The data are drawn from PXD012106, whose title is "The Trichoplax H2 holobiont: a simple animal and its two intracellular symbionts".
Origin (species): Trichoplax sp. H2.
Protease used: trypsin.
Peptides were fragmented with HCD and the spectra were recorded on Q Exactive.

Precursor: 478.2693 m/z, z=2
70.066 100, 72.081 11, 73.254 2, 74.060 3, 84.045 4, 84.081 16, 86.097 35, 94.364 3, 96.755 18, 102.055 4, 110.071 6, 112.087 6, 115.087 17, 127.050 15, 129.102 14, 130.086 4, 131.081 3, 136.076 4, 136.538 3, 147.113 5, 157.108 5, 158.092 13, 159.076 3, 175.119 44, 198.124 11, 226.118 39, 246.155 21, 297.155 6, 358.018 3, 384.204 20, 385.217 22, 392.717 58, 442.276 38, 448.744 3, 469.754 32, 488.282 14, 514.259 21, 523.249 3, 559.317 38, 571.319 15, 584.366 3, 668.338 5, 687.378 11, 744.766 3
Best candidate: RIDEPGIR
Certainty: 95%
Alternative assignments: n/a
Molecular formula: C40H70N14O13; Calculated mass: 954.5247 Da; Error: -0.7 ppm; Matched intensity: 50%; Bonds covered: 4 of 7; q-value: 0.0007; Source protein: Xaa-Pro dipeptidase (TRIADDRAFT_23568, B3RVN9); Protein positions: 380-387; Neutral mass: 954.524 Da
Peak identities:
P immonium	70.07
y1	175.12
y4	442.28
L/I immonium	86.10
precursor-NH3^2+	469.75
b3	385.22
b4	514.26
y5	571.32
y1-NH3	158.09
b5-H2O^2+	297.16
R-NH3 immonium	112.09
y1-H2O	157.11
b6	668.34
E immonium	102.06
E-H2O immonium	84.05